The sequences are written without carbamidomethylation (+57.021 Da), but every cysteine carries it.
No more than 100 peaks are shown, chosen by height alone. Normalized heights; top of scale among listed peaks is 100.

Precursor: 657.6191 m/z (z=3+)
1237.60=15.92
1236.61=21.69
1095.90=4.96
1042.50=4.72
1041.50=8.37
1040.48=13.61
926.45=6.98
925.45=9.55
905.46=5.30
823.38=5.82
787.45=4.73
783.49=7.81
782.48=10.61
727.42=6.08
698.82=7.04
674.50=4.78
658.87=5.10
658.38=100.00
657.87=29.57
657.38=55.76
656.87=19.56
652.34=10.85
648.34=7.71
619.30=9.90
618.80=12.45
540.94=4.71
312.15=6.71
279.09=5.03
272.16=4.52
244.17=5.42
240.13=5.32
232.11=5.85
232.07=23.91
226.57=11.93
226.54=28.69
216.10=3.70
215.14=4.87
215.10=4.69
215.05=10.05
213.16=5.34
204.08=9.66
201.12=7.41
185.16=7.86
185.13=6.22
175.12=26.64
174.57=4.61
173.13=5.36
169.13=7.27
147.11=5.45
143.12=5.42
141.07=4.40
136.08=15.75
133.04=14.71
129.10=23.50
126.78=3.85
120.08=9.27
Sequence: ACVDECPVDCIYEGKR
Chance of being right: 90%
Modified residues: only the fixed ones
Calculated mass: 1969.8332 Da
Intensity explained: 30%
Bonds covered: 7 of 15
Measured neutral mass: 1969.835 Da
Stretches of unproven order: A1-C2, V3-E5, P7-V8, C10-I11, Y12-K15
Assigned peaks: 175.12 [y1], 652.34 [y5], 925.45 [y7], 1040.48 [y8], 1236.61 [y10], 618.80 [y10++], 698.82 [y11++], 232.07 [b2], 204.08 [a2], 312.15 [int PVD], 133.04 [immonium C(cam)], 136.08 [immonium Y], 619.30 [y10++ M+1], 926.45 [y7 M+1], 1237.60 [y10 M+1]

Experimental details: Proteins recovered from the wall material of a royal tomb were analysed by metaproteomics, without prior assumptions, to identify proteins and their taxonomic origins and so reconstruct the materials used in consecration rituals. One wall sample was prepared with short or long SDS-PAGE migration, with or without cysteine-modifying reagents. Sample details: material: tomb wall material. Proteins were subjected to digestion with trypsin. Recorded with HCD fragmentation (instrument: Orbitrap Exploris 480).